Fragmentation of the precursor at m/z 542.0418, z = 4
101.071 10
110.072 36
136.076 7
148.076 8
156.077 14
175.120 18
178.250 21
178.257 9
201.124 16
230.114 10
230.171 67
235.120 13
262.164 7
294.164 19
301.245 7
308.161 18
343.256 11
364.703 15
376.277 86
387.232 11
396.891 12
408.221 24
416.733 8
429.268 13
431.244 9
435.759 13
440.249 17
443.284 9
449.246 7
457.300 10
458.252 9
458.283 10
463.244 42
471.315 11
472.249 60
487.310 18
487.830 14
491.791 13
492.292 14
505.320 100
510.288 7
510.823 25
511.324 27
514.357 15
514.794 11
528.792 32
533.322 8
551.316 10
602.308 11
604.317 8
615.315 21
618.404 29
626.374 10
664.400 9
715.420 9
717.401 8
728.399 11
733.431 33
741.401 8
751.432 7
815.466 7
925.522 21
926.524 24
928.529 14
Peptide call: (tmt)-M(ox)THLSQLM(ox)TQDIEK(tmt)
Estimated confidence: confident, 99%
Alternative assignments: none
Formula: C86[13C]8H159N21[15N]2O30S2; Calculated mass: 2164.1274 Da; Precursor mass error: +4.9 ppm; Matched intensity: 58%; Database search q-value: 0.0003; Protein: DNA topoisomerase (ATP-hydrolyzing) (Dhaf_2677, B8FW91); Neutral mass: 2164.138 Da; Residues the ladder does not order: M1-H3
Assigned peaks: y1 at 376.277, y2 at 505.320, y3 at 618.404, y4 at 733.431, y5²⁺ at 431.244, b3 at 615.315, b3²⁺ at 308.161, b4 at 728.399, b4²⁺ at 364.703, b5²⁺ at 408.221, b6²⁺ at 472.249, b7²⁺ at 528.792, b8²⁺ at 602.308, y2-H2O at 487.310, y4-H2O at 715.420, b3-CH4SO at 551.316, b4-CH4SO at 664.400, b5-CH4SO at 751.432, b6-H2O²⁺ at 463.244, int(LS) at 201.124, int(TQ) at 230.114, immonium Q at 101.071, immonium H at 110.072, tag ion at 230.171

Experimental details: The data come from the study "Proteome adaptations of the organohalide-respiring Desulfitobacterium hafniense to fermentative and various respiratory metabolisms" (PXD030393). The sample was sourced from Desulfitobacterium hafniense DCB-2. The sample: strain: DCB-2; material: cells; extract: OFF-Gel peptide fraction; fraction: 05. Enzyme used for proteolysis: trypsin. The fragmentation method was HCD, and the measurements were made on Orbitrap Fusion Lumos.